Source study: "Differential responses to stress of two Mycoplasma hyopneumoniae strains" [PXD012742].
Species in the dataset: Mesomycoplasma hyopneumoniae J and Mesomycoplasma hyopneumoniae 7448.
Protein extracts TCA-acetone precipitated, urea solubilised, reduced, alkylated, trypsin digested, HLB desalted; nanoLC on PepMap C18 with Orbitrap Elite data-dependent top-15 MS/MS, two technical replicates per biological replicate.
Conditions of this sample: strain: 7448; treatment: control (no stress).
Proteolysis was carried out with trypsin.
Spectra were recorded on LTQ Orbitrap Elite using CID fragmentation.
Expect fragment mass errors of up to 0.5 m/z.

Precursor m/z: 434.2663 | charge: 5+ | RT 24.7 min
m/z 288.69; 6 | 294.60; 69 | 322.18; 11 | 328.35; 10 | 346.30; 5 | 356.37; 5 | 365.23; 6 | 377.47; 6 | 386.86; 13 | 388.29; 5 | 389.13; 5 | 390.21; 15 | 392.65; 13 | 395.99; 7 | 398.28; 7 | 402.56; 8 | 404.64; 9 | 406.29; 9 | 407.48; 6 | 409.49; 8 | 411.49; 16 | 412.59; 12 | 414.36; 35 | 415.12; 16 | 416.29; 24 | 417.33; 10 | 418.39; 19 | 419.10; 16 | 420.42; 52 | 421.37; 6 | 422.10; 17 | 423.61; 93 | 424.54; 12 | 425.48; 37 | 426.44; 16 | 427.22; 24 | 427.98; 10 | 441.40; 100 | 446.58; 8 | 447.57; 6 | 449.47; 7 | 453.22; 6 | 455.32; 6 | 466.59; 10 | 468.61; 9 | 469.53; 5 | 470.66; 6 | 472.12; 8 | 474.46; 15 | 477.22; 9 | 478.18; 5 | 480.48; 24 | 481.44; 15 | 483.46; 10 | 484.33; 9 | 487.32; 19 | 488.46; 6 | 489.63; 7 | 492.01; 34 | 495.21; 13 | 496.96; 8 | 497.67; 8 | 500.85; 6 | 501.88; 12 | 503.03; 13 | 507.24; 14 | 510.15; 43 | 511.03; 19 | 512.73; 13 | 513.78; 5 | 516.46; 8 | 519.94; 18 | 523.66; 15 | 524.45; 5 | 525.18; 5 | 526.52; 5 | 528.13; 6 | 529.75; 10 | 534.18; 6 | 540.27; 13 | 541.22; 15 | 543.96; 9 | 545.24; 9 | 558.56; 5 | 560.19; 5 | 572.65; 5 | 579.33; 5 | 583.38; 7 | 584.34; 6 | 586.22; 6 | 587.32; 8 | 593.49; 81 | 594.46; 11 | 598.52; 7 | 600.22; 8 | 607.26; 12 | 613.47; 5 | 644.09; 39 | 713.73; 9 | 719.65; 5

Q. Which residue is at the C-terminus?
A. Arginine (R)

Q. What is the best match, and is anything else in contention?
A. LNKNIKPETFTPALIALKR, probability 99%

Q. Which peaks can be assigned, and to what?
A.
416.29,y3
441.40,y8++
487.32,y4
488.46,y4 iso1
492.01,y9++
519.94,b9++
593.49,b10++
644.09,b11++

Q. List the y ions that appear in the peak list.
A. y3, y4, y8 and y9.

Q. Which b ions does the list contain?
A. b9, b10 and b11.

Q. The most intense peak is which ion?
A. m/z 441.40 is assigned as y8++, that is, the last 8 residues (PALIALKR), charge 2+.